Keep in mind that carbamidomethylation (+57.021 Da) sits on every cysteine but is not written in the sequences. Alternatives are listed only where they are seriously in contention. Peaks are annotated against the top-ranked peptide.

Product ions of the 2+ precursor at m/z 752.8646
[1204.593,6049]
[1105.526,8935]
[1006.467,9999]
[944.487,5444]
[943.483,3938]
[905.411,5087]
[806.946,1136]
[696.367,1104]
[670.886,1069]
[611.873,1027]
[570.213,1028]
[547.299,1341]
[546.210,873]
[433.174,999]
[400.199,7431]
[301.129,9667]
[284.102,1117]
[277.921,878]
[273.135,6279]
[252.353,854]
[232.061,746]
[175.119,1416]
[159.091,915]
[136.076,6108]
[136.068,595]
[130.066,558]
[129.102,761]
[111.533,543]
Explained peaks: 159.091 imm. W | 175.119 y1 | 273.135 a2 | 284.102 b2-NH3 | 301.129 b2 | 400.199 b3 | 547.299 y4 | 905.411 y8 | 1006.467 y9 | 1105.526 y10 | 1204.593 y11
Best candidate: NWVVTGADDMQIR
Posterior probability: 0.90
Formula: C64H101N19O21S | Calculated monoisotopic mass: 1503.7140 Da | Mass error: +0.4 ppm | Measured neutral mass: 1503.715 Da | Residues whose order the peaks leave open: N1-W2, G6-D9, M10-I12

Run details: organism=Homo sapiens. The proteins had been digested by trypsin. The fragmentation method was HCD.